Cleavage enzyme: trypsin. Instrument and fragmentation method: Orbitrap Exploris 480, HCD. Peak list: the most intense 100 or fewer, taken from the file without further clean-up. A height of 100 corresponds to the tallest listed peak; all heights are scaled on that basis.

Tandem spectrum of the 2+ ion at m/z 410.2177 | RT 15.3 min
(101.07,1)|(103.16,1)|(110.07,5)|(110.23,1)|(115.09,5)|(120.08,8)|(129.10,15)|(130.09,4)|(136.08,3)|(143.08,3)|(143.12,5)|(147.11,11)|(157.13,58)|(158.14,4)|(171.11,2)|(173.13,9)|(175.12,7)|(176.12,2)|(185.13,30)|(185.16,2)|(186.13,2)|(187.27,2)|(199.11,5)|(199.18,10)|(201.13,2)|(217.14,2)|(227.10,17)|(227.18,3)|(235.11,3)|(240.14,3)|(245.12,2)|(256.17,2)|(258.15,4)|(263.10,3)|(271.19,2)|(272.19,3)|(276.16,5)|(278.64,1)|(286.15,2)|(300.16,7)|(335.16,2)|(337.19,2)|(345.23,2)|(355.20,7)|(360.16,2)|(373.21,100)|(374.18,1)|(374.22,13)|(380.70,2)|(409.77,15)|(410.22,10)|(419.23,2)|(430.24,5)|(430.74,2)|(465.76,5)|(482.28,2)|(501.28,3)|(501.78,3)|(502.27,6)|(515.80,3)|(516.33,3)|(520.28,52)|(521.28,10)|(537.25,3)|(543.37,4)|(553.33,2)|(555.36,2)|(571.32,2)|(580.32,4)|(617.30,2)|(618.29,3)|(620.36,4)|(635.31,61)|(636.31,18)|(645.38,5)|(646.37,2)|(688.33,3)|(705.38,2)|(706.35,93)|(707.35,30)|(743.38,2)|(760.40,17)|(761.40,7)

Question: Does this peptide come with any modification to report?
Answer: None to report.

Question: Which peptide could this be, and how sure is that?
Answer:
1. LADFPEK | 0.99

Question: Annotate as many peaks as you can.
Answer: 147.11 (y1); 276.16 (y2); 373.21 (y3); 520.28 (y4); 635.31 (y5); 706.35 (y6); 185.13 (b2); 300.16 (b3); 129.10 (y1-H2O); 130.09 (y1-NH3); 258.15 (y2-H2O); 355.20 (y3-H2O); 502.27 (y4-H2O); 617.30 (y5-H2O); 618.29 (y5-NH3); 688.33 (y6-H2O); 157.13 (a2); 410.22 (precursor++); 199.11 (int(PE-CO)); 227.10 (int(PE)); 235.11 (int(DF-CO)); 263.10 (int(DF)); 360.16 (int(DFP)); 374.18 (int(FPE)); 120.08 (immonium F); 158.14 (a2 M+1); 186.13 (b2 M+1); 374.22 (y3 M+1); 521.28 (y4 M+1); 636.31 (y5 M+1); 707.35 (y6 M+1)

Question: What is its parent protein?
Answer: Thiol peroxidase (C3Y92_17905, A0A4P6HS53, Solidesulfovibrio carbinolicus), residues 43 to 49.

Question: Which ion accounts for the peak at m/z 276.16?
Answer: The peak at m/z 276.16 is y2: the last 2 residues (EK), charge 1+.